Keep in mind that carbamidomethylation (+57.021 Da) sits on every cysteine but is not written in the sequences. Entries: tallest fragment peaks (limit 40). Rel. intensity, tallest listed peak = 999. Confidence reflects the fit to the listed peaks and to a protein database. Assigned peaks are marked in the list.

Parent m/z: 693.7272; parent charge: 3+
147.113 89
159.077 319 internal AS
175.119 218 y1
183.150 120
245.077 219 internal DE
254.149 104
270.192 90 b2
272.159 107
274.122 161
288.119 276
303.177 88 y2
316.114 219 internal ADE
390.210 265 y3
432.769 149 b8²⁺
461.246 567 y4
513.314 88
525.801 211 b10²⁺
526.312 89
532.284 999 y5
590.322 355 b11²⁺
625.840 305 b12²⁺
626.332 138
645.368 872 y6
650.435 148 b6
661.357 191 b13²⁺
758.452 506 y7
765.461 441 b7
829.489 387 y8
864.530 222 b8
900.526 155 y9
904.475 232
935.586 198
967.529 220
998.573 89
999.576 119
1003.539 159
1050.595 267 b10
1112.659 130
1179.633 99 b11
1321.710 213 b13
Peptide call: IRPLAVDVADEAALIAASQR (90%)
Chemical formula: C90H155N27O29 | Mass error: +5.5 ppm | Share of listed intensity explained: 76% | Species: Myxococcus xanthus | Neutral mass: 2078.160 Da

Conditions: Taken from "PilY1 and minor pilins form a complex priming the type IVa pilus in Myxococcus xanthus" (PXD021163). The biological source of the sample is Myxococcus xanthus DK 1622. Cleaved with trypsin. Which instrument? Q Exactive.